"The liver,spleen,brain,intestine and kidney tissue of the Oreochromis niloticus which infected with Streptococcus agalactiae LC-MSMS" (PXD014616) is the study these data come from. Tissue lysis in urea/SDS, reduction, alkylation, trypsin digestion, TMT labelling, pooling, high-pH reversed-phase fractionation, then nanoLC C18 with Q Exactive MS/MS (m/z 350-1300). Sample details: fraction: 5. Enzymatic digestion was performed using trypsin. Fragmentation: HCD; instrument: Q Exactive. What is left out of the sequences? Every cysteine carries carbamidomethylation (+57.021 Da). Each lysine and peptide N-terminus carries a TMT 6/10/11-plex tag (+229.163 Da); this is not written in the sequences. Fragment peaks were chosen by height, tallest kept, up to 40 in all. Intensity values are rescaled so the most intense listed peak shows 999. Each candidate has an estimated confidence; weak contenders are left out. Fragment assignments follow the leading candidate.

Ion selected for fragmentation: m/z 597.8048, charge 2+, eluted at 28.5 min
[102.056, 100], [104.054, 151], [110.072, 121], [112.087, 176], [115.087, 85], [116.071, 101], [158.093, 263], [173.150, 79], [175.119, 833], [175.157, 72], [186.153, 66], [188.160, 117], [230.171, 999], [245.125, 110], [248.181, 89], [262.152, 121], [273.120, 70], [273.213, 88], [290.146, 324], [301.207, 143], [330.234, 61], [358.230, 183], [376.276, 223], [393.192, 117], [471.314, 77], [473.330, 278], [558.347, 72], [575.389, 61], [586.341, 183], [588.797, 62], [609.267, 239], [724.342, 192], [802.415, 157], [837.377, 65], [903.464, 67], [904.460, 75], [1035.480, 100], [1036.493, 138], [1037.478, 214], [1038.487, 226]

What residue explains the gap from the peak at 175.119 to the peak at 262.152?
For a gap of 87.033, the match is serine (S), with residue mass 87.032.

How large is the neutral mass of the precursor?
From (m/z − 1.00728) × 2 we get 1193.595 Da.

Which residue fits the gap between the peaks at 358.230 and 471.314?
The observed gap, 113.084, agrees with the residue mass of leucine or isoleucine (L/I), 113.084.

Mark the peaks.
y1 +R (175.119), y2 +S (262.152), y3 +M (393.192), y5 +SE (609.267), y7 +LD (837.377), b1 +Q (358.230), b2 +L (471.314), b3 +D (586.341), b5 +SE (802.415), y1-NH3 (158.093), y2-NH3 (245.125), a1 (330.234), a3 (558.347), precursor-H2O²⁺ (588.797), immonium E (102.056), immonium M (104.054), immonium R-NH3 (112.087), tag ion (230.171)

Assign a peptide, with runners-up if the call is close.
QLDSEMSR 99%

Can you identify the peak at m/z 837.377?
m/z 837.377 is labelled y7, which refers to the last 7 residues (LDSEMSR), charge 1+.